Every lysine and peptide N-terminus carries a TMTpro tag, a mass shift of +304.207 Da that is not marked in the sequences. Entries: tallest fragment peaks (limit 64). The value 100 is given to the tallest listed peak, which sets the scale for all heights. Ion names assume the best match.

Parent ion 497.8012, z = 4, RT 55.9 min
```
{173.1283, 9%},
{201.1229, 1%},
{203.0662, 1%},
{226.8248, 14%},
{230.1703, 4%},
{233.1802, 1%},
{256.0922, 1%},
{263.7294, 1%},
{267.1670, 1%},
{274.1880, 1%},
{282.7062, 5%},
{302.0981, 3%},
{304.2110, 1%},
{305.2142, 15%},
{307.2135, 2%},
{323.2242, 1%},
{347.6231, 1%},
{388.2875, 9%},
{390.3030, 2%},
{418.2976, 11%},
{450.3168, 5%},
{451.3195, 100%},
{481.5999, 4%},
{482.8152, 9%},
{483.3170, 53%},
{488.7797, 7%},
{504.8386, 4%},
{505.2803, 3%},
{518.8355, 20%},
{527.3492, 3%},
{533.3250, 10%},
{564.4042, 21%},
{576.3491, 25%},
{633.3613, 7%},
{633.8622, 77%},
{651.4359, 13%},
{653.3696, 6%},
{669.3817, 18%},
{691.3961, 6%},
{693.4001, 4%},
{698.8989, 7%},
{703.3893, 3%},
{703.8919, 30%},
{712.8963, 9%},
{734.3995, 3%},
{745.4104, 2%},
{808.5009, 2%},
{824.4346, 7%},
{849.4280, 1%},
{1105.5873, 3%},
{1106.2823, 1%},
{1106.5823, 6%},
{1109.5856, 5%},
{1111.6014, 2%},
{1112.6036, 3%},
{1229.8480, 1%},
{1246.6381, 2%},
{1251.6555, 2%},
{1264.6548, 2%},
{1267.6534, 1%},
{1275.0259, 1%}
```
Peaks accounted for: internal SL-CO = 173.1283 | internal SL = 201.1229 | y2^2 = 282.7062 | internal ADD = 302.0981 | whole tag = 305.2142 | a1 = 390.3030 | b1 = 418.2976 | y1 = 451.3195 | b3^2 = 483.3170 | b4^2 = 518.8355 | b2 = 533.3250 | y2 = 564.4042 | b5^2 = 576.3491 | b6^2 = 633.8622 | y3 = 651.4359 | b7^2 = 669.3817 | b8-H2O^2 = 703.8919 | b8^2 = 712.8963 | internal DKAD = 734.3995
Candidates:
- LDKADDASLK | very strong, 99%
Formula: C69[13C]21H153N15[15N]6O27 | Calculated monoisotopic mass: 1987.1771 Da | Mass error: -0.7 ppm | Intensity explained: 74% | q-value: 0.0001 | Source protein: DNA-directed RNA polymerase subunit beta (rpoB, Q6MJ09) | Species: Bdellovibrio bacteriovorus | Precursor neutral mass: 1987.176 Da

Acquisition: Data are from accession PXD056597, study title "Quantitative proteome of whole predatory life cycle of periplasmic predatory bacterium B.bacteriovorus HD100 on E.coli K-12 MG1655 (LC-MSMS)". Source species: Bdellovibrio bacteriovorus HD100. Sample conditions: strain: HD100 and K-12 MG1655; material: cell pellet; genotype: wild type; medium: Ca/HEPES buffer. For digestion, trypsin was used. Data were collected on Orbitrap Fusion Lumos.